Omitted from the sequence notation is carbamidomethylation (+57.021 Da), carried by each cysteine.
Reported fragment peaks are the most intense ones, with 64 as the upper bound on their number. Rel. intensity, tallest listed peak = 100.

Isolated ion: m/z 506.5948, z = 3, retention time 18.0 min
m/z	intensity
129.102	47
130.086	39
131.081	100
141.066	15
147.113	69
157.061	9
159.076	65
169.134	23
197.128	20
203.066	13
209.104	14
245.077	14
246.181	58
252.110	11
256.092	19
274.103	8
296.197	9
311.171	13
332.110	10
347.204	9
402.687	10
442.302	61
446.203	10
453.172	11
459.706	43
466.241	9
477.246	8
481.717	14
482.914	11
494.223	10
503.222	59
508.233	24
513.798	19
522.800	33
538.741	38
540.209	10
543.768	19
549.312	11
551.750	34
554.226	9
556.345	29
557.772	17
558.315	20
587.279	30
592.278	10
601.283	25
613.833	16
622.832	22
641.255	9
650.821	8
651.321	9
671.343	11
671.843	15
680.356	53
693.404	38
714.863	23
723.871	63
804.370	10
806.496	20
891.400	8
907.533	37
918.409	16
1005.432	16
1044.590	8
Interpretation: ASDEAHTIHNPVVK (prob. 0.99)
Modifications: none; Precursor error: -0.5 ppm; Intensity explained: 72%; Cleavages seen: 12 of 13; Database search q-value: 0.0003; Protein: Sec-independent protein translocase protein TatB (tatB, P69426); Protein positions: 104-117
Fragment annotation: {"129.102": "y1-H2O+", "130.086": "y1-NH3+", "131.081": "a2+", "141.066": "b2-H2O+", "147.113": "y1+", "159.076": "b2+", "169.134": "internal-PV-CO", "197.128": "internal-PV", "203.066": "internal-SD", "209.104": "internal-AH", "245.077": "internal-DE", "246.181": "y2+", "252.110": "internal-HN", "256.092": "b3-H2O+", "274.103": "b3+", "296.197": "internal-PVV", "311.171": "internal-NPV", "332.110": "internal-SDE", "347.204": "y6++", "442.302": "y4+", "453.172": "internal-DEAH", "466.241": "internal-TIHN", "481.717": "b9++", "482.914": "y13+++", "513.798": "y9-H2O++", "522.800": "y9++", "538.741": "b10++", "549.312": "y10-H2O++", "556.345": "y5+", "558.315": "y10++", "613.833": "y11-H2O++", "671.343": "y12-H2O++", "671.843": "y12-NH3++", "680.356": "y12++", "693.404": "y6+", "714.863": "y13-H2O++", "723.871": "y13++", "806.496": "y7+", "907.533": "y8+", "1044.590": "y9+"}

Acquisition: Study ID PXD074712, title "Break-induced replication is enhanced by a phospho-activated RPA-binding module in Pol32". Species listed for the study: Escherichia coli and Saccharomyces cerevisiae. The study asks whether the Pol32 subunit of DNA polymerase delta contains a phosphorylation-regulated RPA-binding module that promotes break-induced replication. Recombinant Trx-Pol32 RBM fusion protein, expressed in E. coli, was phosphorylated in vitro by different TAP-tagged yeast kinases. Phosphorylation sites were then mapped by mass spectrometry. Sample details: material: recombinant Trx-Pol32 RBM (aa 248-264) fusion protein expressed in E. coli; treatment: in vitro kinase reaction with TAP-tagged Cdc7. Proteins were subjected to digestion with trypsin. Fragmentation was carried out by HCD, with Orbitrap Exploris 480 as the instrument.